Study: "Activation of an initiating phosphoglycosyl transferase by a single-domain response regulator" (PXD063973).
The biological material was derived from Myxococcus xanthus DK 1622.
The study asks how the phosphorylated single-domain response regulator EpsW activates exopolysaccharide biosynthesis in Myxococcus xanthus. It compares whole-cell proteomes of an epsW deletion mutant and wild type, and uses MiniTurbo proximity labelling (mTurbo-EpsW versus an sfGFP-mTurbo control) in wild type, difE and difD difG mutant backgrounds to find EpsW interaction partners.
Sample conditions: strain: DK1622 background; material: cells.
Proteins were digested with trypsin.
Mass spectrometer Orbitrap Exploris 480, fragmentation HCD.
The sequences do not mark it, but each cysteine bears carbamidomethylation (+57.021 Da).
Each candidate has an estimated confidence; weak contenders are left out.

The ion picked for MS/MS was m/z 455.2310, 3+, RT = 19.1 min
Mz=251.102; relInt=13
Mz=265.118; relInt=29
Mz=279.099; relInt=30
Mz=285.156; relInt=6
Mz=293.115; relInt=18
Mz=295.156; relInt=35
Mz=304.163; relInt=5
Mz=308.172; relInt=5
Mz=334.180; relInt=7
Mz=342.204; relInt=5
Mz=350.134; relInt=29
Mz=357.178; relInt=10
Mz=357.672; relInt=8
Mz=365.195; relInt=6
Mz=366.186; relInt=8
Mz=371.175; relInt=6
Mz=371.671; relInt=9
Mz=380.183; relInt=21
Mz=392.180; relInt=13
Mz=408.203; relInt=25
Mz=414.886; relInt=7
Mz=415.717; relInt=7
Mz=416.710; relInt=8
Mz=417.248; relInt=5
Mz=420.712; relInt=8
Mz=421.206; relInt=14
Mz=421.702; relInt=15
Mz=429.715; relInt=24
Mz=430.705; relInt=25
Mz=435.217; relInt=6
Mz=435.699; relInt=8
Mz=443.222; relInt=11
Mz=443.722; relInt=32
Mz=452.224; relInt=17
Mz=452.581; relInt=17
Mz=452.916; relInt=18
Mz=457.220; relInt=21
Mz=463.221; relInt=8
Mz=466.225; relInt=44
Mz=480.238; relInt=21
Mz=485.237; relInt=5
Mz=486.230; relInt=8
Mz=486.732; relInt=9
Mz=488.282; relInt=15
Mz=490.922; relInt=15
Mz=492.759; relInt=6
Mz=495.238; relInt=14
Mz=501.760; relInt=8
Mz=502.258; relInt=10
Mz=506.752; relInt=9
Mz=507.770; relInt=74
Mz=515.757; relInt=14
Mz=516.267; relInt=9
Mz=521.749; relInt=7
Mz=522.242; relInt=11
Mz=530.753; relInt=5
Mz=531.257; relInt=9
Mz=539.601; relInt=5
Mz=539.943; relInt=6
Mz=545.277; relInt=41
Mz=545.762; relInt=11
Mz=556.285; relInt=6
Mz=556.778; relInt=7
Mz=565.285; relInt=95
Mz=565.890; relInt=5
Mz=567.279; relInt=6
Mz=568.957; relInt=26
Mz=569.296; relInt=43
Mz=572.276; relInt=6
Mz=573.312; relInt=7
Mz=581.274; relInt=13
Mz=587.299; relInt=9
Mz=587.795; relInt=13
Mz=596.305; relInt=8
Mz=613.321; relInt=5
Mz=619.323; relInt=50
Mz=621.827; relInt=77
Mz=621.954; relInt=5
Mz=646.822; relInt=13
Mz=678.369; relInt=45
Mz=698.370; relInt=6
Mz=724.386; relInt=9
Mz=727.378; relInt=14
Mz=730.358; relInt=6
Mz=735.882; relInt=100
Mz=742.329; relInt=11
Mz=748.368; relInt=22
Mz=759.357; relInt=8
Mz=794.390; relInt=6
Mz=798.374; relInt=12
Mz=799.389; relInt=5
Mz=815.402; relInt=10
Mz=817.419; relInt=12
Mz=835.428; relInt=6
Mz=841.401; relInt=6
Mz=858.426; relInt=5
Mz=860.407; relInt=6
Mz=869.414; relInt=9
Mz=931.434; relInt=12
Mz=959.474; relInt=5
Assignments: y3 (334.180); y7 (698.370); y8 (835.428); y11++ (596.305); y12++ (646.822); b8 (794.390); b9 (931.434); b9++ (466.225); b10++ (515.757); b11++ (581.274); y11-H2O++ (587.299); y11-NH3++ (587.795); b9-H2O++ (457.220); b10-H2O++ (506.752); b11-H2O++ (572.276)
Best hit: ATQDIHGAHVMAL
Posterior probability: 0.85
Could also be: something else (confidence 0.15)
Modifications: none; Molecular formula: C58H94N18O18S; Monoisotopic mass: 1362.6714 Da; Error: -0.2 ppm; Cleavages seen: 8 of 12; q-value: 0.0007; Protein's organism: Myxococcus xanthus; Measured neutral mass: 1362.671 Da; Order not fixed by the main ion series: Q3-I5, G7-A8, A12-L13